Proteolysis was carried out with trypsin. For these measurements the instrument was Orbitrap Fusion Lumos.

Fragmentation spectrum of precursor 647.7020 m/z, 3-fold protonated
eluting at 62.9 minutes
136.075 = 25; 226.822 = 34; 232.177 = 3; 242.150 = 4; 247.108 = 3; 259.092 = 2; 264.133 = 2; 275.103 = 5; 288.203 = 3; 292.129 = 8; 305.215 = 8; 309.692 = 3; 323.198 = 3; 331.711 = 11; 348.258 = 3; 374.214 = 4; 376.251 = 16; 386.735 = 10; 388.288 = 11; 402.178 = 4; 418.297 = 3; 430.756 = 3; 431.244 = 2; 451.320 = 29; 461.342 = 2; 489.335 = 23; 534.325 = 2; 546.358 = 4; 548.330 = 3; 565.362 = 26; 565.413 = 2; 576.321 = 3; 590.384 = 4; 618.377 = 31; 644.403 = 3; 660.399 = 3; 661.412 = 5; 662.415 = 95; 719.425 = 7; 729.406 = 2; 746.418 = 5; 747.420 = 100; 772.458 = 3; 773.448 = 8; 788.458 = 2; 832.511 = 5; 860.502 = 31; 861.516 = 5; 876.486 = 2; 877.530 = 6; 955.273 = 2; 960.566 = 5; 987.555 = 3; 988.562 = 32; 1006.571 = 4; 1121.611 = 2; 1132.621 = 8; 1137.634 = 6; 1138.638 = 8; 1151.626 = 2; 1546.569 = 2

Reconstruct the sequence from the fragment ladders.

The precursor m/z of 647.7020 at charge 3+ translates to a neutral mass of 1940.084 Da.

y ladder (C-terminus first), start = water + proton (19.018):
y1 451.320: +432.302 = K(+304.21)
y2 565.362: +114.042 = N
y3 662.415: +97.053 = P
End of the y ladder to MH+: 1278.68 = a gap, not read here

b series (read from the N-terminus; start 1.007, a proton):
b1 376.251: +375.244 = A with the terminal +304.21
b2 489.335: +113.084 = L/I
b3 618.377: +129.042 = E
b4 747.420: +129.043 = E
b5 860.502: +113.082 = L/I
b6 988.562: +128.060 = Q
b7 1151.626: +163.064 = Y

The complement of y 662.415 lies 128.06 from b 1151.626: Q

The peptide in the match is [TMTpro]-AIEELQYQPNK[TMTpro], at 1940.086 Da by calculation. The ladders do not distinguish L from I.

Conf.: 99%
What each peak is: 451.320 (y1 +K[TMTpro]) | 565.362 (y2 +N) | 662.415 (y3 +P) | 331.711 (y3 2+) | 376.251 (b1 +[TMTpro]-A) | 489.335 (b2 +I) | 618.377 (b3 +E) | 747.420 (b4 +E) | 860.502 (b5 +L) | 988.562 (b6 +Q) | 1151.626 (b7 +Y) | 548.330 (y2-NH3) | 644.403 (y3-H2O) | 323.198 (y3-NH3 2+) | 772.458 (y4-H2O) | 773.448 (y4-NH3) | 729.406 (b4-H2O) | 348.258 (a1) | 461.342 (a2) | 590.384 (a3) | 719.425 (a4) | 832.511 (a5) | 960.566 (a6) | 242.150 (internal-LQ) | 259.092 (internal-EE) | 264.133 (internal-QY-CO) | 292.129 (internal-QY) | 136.075 (imm Y) | 305.215 (intact tag)